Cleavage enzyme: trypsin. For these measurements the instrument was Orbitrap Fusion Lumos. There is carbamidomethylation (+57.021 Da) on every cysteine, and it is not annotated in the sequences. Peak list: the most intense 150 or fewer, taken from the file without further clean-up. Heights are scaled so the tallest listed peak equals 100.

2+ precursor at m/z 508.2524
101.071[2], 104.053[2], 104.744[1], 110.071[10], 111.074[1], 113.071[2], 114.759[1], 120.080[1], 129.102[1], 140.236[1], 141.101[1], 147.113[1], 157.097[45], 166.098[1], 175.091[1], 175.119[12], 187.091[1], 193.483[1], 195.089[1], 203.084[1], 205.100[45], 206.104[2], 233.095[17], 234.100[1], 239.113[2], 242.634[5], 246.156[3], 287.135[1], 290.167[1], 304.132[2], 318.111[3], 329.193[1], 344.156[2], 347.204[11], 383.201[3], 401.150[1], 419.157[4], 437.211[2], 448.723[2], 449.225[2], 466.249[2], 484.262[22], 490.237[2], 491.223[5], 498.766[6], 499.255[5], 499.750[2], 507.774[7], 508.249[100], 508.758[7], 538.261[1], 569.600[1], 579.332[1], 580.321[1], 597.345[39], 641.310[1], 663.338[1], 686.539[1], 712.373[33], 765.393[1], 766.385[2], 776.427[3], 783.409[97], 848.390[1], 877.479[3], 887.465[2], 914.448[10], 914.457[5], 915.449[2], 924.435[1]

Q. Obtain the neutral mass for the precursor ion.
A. Neutral mass = 2 × (m/z − 1.00728) = 1014.490 Da.

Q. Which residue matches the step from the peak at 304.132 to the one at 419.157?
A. The gap amounts to 115.025; the matching residue is aspartate (D) at residue mass 115.027.

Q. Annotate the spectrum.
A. 508.249 parent^2+; 783.409 y7; 205.100 a2; 597.345 y5; 712.373 y6; 484.262 y4; 233.095 b2; 175.119 y1; 347.204 y3; 914.448 y8; 110.071 H immonium; 242.634 y4^2+; 419.157 b4; 246.156 y2; 318.111 internal-MAD; 383.201 y7-H2O^2+; 304.132 b3; 239.113 internal-HT; 466.249 y4-H2O; 206.104 a2 isotope; 104.053 M immonium; 766.385 y7-NH3; 437.211 internal-ADLH; 449.225 y8-H2O^2+ isotope; 448.723 y8-H2O^2+; 915.449 y8 isotope; 401.150 b4-H2O; 579.332 y5-H2O; 329.193 y3-H2O; 234.100 b2 isotope; 175.091 internal-MA-CO; 765.393 y7-H2O; 580.321 y5-NH3; 203.084 internal-MA; 111.074 H immonium isotope

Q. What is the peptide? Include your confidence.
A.
  TMADLHTAR [0.99]